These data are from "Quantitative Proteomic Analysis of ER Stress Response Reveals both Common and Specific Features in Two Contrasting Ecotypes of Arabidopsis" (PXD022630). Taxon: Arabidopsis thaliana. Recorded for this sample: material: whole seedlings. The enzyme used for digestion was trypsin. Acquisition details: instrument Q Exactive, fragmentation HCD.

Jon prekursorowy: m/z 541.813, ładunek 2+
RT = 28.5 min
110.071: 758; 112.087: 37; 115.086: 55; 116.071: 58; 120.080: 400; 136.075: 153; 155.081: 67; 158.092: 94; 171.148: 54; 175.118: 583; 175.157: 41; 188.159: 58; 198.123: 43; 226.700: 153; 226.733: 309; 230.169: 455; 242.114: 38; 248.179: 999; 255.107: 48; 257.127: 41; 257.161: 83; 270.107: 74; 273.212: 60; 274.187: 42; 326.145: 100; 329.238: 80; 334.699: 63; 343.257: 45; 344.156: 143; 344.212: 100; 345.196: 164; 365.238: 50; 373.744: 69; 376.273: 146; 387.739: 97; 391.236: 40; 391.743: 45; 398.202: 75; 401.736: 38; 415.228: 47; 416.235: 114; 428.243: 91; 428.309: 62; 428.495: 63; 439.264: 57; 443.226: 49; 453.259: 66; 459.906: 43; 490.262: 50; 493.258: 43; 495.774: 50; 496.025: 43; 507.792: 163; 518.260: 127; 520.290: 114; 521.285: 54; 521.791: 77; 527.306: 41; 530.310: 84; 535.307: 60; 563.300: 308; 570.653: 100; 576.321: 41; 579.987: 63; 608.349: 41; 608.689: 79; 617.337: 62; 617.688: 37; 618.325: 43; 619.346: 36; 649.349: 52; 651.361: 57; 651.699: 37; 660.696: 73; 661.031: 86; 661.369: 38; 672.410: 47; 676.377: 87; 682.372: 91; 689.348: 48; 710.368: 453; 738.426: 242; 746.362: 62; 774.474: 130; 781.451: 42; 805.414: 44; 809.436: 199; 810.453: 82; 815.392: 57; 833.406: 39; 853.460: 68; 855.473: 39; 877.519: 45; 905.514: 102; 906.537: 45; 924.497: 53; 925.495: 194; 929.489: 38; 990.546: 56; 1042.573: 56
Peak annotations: {"y1 +R": 175.118, "y2 +V": 274.187, "y6": 738.426, "b1 +(+229.16)-D": 345.196, "b2 +A": 416.235, "b3 +F": 563.300, "b4 +F": 710.368, "b5 +V": 809.436, "y1-NH3": 158.092, "y2-NH3": 257.161, "a3": 535.307, "a4": 682.372, "a5": 781.451, "imm(R-NH3)": 112.087, "imm(F)": 120.080, "tag ion": 230.169, "b5 isotope": 810.453}
Peptide: (+229.16)-DAFFVVR - 99%
PTMs: a TMT 6/10/11-plex tag on the N-terminus; Bond coverage: 6 of 6; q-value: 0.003; Neutral mass: 1081.611 Da